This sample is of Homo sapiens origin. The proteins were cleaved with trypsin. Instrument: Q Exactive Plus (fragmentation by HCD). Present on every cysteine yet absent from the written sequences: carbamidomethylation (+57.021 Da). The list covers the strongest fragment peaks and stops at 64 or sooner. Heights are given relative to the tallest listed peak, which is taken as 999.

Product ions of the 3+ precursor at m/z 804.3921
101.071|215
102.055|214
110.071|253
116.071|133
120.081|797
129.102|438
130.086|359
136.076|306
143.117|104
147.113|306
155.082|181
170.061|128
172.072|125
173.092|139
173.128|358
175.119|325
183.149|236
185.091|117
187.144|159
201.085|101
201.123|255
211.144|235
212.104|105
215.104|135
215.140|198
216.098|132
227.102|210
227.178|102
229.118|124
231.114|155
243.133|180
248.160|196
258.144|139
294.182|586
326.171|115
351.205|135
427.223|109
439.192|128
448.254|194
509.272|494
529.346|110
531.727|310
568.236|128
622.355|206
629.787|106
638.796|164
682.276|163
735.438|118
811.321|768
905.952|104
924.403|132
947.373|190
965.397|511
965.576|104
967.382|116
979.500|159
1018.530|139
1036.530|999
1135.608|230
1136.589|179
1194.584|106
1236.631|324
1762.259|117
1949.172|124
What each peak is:
y1 +K	147.11
y2 +F	294.18
y4 +SQ	509.27
y5 +L	622.36
y6 +L	735.44
y8 +DE	979.50
y9 +G	1036.53
y10 +V	1135.61
y11 +T	1236.63
b2 +AE	201.09
b4 +TH	439.19
b5 +E	568.24
b6 +N	682.28
b7 +E	811.32
b9 +PG	965.40
b10++ +P	531.73
b12++ +LT	638.80
y1-H2O	129.10
y1-NH3	130.09
y9-H2O	1018.53
b9-H2O	947.37
b12-H2O++	629.79
a2	173.09
int(PG)	155.08
int(TV-CO)	173.13
int(PL-CO)	183.15
int(LT-CO)	187.14
int(TV)	201.12
int(PL)	211.14
int(LT)	215.14
int(SQ)	216.10
int(EP)	227.10
int(LL)	227.18
int(EL)	243.13
int(TVG)	258.14
imm Q	101.07
imm E	102.06
imm H	110.07
imm F	120.08
Sequence: AETHENEPGPLTVGDELLSQFK [90%]
PTMs: none
Chemical formula: C105H163N27O38
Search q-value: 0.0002
From protein: Chromodomain-helicase-DNA-binding protein 1 (CHD1, O14646)
Residues: 999-1020
Taxon: Homo sapiens